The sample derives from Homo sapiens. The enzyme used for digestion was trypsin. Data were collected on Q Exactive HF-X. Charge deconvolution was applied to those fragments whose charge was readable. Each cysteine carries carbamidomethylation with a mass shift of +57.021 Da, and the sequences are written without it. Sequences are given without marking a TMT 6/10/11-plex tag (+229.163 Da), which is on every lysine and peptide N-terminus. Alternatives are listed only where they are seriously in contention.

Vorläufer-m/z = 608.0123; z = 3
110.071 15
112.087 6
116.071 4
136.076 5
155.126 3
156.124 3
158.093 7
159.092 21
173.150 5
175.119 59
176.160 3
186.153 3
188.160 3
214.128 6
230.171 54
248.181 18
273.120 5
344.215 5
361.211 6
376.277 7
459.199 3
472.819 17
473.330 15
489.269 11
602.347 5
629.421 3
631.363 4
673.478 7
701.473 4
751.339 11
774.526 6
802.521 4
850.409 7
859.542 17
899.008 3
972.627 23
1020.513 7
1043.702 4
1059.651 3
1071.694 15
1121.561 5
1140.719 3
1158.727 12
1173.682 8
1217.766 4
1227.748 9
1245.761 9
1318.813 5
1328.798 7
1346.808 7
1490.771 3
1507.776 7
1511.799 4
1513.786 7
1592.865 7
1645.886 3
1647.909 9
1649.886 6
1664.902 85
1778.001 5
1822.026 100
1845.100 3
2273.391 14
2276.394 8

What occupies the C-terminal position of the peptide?
R, arginine.

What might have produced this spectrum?
1. NKTGLVSSTWDR (99%)

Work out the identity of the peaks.
  112.087 Imm-R-NH3
  158.093 y1-NH3
  159.092 Imm-W
  175.119 y1
  230.171 tag ion
  273.120 y2-NH3
  344.215 b1
  459.199 y3-NH3
  629.421 int KTGL
  673.478 a2
  701.473 b2
  751.339 y6
  774.526 a3
  802.521 b3
  850.409 y7
  859.542 b4
  972.627 b5
  1020.513 y9
  1043.702 a6
  1071.694 b6
  1121.561 y10
  1140.719 b7-H2O
  1158.727 b7
  1217.766 a8
  1227.748 b8-H2O
  1245.761 b8
  1318.813 a9
  1328.798 b9-H2O
  1346.808 b9
  1647.909 b11
  1822.026 p